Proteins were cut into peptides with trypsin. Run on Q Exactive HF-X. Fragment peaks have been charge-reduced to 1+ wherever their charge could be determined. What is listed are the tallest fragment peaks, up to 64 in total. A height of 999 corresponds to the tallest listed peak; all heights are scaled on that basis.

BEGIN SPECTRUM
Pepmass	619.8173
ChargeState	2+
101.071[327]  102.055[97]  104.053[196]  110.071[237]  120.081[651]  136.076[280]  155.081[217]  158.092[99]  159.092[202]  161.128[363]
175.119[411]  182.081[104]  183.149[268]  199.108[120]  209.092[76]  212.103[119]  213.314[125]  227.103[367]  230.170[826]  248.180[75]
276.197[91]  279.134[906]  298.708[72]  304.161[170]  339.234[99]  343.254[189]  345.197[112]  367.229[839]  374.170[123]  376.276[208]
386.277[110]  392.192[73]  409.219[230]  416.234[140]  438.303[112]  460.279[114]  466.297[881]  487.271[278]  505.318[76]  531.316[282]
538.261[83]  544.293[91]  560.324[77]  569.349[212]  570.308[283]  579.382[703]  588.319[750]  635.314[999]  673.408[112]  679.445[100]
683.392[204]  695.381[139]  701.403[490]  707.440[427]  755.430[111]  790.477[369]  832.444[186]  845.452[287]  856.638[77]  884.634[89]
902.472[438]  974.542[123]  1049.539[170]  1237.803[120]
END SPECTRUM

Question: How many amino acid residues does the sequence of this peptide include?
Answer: A total of 9 residues.

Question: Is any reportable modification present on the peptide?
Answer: Yes, it has a TMT 6/10/11-plex tag on the N-terminus.

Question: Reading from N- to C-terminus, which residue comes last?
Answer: Tyrosine, written Y.

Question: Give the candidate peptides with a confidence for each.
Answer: (+229.16)-DAATIMQPY
Conf.: very strong

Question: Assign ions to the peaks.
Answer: 101.071 immonium Q | 104.053 immonium M | 136.076 immonium Y | 182.081 y1 | 230.170 whole tag | 279.134 y2 | 345.197 b1 | 416.234 b2 | 487.271 b3 | 560.324 a4 | 570.308 b4-H2O | 588.319 b4 | 673.408 a5 | 683.392 b5-H2O | 701.403 b5 | 832.444 b6

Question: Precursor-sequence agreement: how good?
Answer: The theoretical m/z is 619.8181, which gives an error of -1.2 ppm.

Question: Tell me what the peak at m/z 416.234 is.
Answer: Peak m/z 416.234 -> b2: the first 2 residues (DA), charge 1+.